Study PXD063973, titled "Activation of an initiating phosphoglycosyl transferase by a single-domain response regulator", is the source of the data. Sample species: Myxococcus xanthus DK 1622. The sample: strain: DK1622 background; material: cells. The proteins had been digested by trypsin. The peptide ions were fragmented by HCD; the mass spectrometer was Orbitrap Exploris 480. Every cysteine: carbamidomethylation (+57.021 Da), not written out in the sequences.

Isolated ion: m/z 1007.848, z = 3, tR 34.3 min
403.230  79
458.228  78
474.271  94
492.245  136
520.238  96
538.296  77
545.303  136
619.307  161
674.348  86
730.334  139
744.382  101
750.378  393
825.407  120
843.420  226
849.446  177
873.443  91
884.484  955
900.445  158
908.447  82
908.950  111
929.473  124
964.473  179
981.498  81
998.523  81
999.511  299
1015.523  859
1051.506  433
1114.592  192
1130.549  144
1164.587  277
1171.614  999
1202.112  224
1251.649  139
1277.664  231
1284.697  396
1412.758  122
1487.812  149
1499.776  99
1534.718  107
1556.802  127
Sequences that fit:
- YGEGLVGQCALEKEPILLSDVPDSYIR, probable
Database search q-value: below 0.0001
From protein: histidine kinase (MXAN_0712, Q1DEE3)
Position in protein: 1082-1108
Protein's organism: Myxococcus xanthus
Matched peaks:
  492.25 a5
  520.24 b5
  538.30 y4
  619.31 b6
  750.38 y6
  849.45 y7
  929.47 b17++
  964.47 y8
  1051.51 y9
  1164.59 y10
  1202.11 y21++
  1251.65 y22++
  1277.66 y11
  1487.81 y13
  1534.72 b14
Probably co-isolated: VVGSDGSQLGVMPLEAALDR, charge 2, m/z 1007.52; its peaks: y3 403.23, b5 458.23, y5 545.30, y6 674.35, b8 730.33, b9 843.42, y8 884.48, b10 900.45, b11 999.51, y9 1015.52, y10 1114.59, b12 1130.55, y11 1171.61, y12 1284.70, y13 1412.76, y15 1556.80